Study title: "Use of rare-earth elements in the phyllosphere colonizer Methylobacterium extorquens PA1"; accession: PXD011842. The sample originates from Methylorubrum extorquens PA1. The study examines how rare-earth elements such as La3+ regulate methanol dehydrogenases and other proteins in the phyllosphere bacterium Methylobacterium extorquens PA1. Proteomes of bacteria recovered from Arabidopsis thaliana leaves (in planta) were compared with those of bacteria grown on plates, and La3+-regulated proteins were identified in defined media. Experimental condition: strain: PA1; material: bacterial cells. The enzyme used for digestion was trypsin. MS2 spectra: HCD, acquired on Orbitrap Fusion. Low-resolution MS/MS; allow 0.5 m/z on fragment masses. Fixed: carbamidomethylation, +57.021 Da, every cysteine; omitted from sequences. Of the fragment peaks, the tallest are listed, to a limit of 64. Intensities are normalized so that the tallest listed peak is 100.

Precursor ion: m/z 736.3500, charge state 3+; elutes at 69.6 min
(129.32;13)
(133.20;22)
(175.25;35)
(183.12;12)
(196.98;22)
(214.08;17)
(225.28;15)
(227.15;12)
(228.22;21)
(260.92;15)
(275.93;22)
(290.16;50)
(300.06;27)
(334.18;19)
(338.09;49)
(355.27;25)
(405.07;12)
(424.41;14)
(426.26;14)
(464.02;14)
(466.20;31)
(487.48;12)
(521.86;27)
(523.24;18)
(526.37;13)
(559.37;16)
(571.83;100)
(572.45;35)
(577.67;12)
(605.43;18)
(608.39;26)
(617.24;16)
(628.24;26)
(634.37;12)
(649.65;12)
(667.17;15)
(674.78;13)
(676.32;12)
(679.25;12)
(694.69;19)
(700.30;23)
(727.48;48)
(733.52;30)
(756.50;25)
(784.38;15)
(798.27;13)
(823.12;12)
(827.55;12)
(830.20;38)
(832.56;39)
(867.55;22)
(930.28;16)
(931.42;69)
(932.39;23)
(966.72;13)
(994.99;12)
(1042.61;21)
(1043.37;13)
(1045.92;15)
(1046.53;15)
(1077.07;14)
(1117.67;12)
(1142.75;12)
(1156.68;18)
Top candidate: DCDGTM(ox)LEINPLVVTKDDR
Confidence: secure
Chemical formula: C90H151N25O35S2; Error: +1.6 ppm; Share of listed intensity explained: 28%; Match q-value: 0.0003; Protein: Succinate--CoA ligase [ADP-forming] subunit beta (mtkA, A0A1S1P402); Taxon: Methylorubrum extorquens; Order not fixed by the main ion series: D3-T5, E8-I9, P11-L12, T15-K16
Annotation: y2 at 290.16 | y7 at 832.56 | y14^2 at 830.20 | y1 at 175.25 | y6 at 733.52 | y9^2 at 521.86 | y13^2 at 756.50 | y12^2 at 700.30 | b2 at 275.93 | y9 at 1042.61 | y10 at 1156.68 | y18^2 at 1046.53 | b9^2 at 526.37 | y17^2 at 966.72 | y5 at 634.37 | y3 at 405.07